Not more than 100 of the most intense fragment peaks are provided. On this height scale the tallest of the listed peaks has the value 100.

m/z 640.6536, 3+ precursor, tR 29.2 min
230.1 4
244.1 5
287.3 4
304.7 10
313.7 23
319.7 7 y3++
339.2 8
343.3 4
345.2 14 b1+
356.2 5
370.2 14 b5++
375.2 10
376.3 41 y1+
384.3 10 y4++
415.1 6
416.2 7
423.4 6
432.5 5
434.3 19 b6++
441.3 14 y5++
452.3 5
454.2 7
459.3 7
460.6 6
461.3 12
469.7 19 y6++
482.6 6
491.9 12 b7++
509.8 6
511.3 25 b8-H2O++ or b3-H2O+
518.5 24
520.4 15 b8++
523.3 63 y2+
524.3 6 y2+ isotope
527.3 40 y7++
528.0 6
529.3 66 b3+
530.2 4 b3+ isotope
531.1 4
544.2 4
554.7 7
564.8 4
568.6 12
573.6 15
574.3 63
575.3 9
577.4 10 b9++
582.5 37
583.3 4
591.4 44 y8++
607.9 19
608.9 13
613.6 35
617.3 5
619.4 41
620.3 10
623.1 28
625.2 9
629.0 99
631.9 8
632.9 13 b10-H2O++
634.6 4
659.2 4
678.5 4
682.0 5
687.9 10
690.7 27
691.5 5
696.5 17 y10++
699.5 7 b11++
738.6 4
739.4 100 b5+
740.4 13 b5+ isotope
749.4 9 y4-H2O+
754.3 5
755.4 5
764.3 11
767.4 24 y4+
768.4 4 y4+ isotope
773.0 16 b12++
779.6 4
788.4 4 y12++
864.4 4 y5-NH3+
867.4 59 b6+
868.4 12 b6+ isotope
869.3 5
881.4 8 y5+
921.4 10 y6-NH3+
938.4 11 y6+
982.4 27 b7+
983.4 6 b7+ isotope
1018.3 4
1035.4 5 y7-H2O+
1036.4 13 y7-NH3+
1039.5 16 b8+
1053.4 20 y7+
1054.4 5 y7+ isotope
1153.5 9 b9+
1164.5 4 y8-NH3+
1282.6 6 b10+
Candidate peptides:
1. [+229.1629]-DPSPIQDGNEDM[+15.9949]K[+229.1629] | confident
Modified residues: a TMT 6/10/11-plex tag on the N-terminus, oxidation on M12 and a TMT 6/10/11-plex tag on K13; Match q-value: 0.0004; Protein's organism: Homo sapiens; Precursor neutral mass: 1918.939 Da; Stretches of unproven order: P2-S3, P4-I5

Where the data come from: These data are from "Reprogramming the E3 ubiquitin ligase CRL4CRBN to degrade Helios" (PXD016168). This sample is of Homo sapiens origin. Sample details: run type: fraction series; strain: Jurkat; material: cells; health: T-cell acute lymphoblastic leukemia cell line; time: 4 hours; tmt channels: vehicle (DMSO) x3, ALV1 1 µM, ALV2 1 µM; fraction: 2. Proteolysis: trypsin. Run on Orbitrap Fusion Lumos, fragmented with CID. Fragment m/z values are accurate only to about 0.5.